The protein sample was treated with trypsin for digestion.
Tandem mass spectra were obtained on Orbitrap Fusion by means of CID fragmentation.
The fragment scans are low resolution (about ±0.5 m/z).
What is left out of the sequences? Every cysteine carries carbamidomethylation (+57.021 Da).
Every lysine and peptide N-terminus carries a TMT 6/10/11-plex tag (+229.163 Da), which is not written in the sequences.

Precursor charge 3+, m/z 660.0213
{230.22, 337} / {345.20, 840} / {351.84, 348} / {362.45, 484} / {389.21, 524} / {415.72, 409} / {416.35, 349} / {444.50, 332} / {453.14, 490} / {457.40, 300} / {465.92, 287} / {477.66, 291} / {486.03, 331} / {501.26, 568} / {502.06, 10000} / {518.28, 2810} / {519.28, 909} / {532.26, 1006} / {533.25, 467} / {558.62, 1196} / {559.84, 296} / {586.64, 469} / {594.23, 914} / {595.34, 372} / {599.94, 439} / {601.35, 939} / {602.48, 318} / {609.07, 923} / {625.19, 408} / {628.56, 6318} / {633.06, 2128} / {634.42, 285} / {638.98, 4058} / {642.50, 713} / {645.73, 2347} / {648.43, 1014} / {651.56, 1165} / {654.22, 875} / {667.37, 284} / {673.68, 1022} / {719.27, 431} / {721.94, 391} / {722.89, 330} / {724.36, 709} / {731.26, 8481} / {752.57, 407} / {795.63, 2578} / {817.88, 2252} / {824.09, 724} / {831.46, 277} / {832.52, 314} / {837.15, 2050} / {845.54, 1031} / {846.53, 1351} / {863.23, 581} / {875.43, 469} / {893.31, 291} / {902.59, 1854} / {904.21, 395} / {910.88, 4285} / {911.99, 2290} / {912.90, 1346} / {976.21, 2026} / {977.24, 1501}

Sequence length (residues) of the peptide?
The peptide is 13 residues long.

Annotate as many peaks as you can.
389.21 (y3 +TIR) | 518.28 (y4 +E) | 633.06 (y5 +D) | 863.23 (y7 +TE) | 976.21 (y8 +I) | 638.98 (y11^2+ +QGD) | 817.88 (y12^2+ +K) | 345.20 (b1 +D) | 502.06 (b5^2+) | 558.62 (b6^2+ +I) | 609.07 (b7^2+ +T) | 673.68 (b8^2+ +E) | 731.26 (b9^2+ +D) | 795.63 (b10^2+ +E) | 845.54 (b11^2+ +T) | 902.59 (b12^2+ +I) | 654.22 (p-18^3+) | 519.28 (y4 isotope) | 977.24 (y8 isotope)

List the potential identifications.
1. DKQGDITEDETIR 0.99

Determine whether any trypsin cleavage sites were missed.
The chain stayed uncut after K2, which makes 1.

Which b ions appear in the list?
b1, b5, b6, b7, b8, b9, b10, b11 and b12.